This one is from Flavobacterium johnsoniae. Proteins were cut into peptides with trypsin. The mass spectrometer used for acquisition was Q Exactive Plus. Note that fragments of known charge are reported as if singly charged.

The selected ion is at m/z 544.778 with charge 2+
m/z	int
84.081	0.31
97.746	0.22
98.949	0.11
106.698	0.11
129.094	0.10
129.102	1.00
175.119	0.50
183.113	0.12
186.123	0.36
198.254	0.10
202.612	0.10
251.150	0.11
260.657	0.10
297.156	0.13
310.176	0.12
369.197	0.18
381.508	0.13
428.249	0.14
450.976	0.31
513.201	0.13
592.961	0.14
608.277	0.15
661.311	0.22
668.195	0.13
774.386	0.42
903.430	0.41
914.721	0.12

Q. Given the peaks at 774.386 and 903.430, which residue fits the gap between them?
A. The separation is 129.044, consistent with glutamate (E) at residue mass 129.043.

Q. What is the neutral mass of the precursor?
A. M = (m/z − 1.00728) × 2 = 1087.541 Da.

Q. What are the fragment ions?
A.
175.119 y_1 +R
369.197 y_3 +GH
774.386 y_6 +LYE
903.430 y_7 +E
186.123 b_2 +GK
428.249 b_4 +EL
297.156 b_3-H2O
84.081 immonium K-NH3

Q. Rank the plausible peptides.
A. GKELYEGHR (0.99)

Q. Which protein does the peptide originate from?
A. Glycoside hydrolase 43 family protein (BKM63_21540, A0A1J7CK18), residues 198 to 206; number of other genes with the same peptide: 1.